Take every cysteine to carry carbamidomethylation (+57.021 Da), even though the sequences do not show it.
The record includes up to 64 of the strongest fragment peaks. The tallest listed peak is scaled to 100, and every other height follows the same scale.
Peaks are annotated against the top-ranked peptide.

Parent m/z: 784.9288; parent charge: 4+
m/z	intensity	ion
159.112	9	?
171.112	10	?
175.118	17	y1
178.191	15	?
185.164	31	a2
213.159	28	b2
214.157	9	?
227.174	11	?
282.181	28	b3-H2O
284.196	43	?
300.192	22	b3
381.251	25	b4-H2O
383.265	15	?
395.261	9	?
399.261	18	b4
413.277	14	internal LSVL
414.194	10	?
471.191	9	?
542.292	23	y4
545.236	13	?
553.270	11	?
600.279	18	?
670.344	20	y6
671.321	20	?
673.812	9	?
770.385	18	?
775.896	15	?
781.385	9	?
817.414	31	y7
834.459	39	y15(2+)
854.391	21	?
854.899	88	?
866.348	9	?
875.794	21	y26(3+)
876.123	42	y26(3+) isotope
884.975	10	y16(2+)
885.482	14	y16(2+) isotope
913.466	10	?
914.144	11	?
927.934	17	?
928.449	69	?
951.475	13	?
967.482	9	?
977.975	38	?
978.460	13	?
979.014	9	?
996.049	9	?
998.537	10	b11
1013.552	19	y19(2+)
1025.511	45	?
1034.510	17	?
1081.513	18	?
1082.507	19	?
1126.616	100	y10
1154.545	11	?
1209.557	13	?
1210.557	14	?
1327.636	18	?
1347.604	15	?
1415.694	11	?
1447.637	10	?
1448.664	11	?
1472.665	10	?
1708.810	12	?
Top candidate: VLSVLPGSGMGIAVSTPSTQKPLVFGAMVHR (high)
PTMs: none
Molecular formula: C140H234N38O39S2
Intensity explained: 39%
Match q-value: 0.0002
Protein: GRAM domain-containing protein 4 (GRAMD4, Q6IC98)
Taxon: Homo sapiens
Precursor neutral mass: 3135.686 Da
Residues whose order the peaks leave open: V1-L2, P6-G11, A13-S15, P17-K21, P22-V24, G26-A27, M28-H30
Likely co-fragmented peptide: LGLLVFPYTHQNWEVQYSR, 3+, precursor 784.07. Ions: b2 171.112, b3 284.196, y4 553.270, y6 781.385, y8 1081.513, y9 1209.557

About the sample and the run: Source organism: Homo sapiens. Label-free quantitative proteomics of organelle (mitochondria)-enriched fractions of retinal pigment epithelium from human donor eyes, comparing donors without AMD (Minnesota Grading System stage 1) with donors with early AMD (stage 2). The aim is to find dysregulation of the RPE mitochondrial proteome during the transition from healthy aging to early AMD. Cleaved with trypsin. The mass spectrometer was Orbitrap Fusion Lumos.